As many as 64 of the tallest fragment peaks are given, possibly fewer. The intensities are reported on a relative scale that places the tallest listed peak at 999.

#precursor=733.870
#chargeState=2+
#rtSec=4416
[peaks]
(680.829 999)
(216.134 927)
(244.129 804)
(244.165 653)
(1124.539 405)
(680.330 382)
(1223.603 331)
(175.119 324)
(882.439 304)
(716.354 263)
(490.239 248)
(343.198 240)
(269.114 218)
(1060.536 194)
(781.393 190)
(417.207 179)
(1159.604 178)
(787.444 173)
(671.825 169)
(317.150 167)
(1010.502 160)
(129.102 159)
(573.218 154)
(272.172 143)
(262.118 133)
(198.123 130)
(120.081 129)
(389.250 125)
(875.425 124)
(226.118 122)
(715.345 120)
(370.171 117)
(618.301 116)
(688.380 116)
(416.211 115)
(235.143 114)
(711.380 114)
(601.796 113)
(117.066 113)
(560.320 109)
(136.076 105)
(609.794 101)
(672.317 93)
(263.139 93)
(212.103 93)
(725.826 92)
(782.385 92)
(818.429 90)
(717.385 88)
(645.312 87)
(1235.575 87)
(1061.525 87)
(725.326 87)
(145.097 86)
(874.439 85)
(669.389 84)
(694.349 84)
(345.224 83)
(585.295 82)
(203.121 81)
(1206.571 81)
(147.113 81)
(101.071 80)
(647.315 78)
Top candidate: [+57.0215]-SVVNQTSM[+15.9949]SATIR
Posterior probability: 70%
Measured neutral mass: 1465.725 Da
Peak annotations: 101.07 Imm-Q, 117.07 a1, 175.12 y1, 216.13 a2, 226.12 b2-H2O, 244.13 b2, 343.20 b3, 389.25 y3, 585.30 b5, 694.35 y6, 717.39 y7-CH4SO, 781.39 y7, 882.44 y8, 1010.50 y9, 1060.54 y10-CH4SO, 1124.54 y10, 1159.60 y11-CH4SO, 1206.57 y11-NH3, 1223.60 y11

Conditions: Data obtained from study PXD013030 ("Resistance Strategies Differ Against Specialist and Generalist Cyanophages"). The sample: organism: Synechococcus; treatment: cyanophage infection. The peptides come from proteins digested with trypsin. The peptide ions were fragmented by HCD; the mass spectrometer was Q Exactive.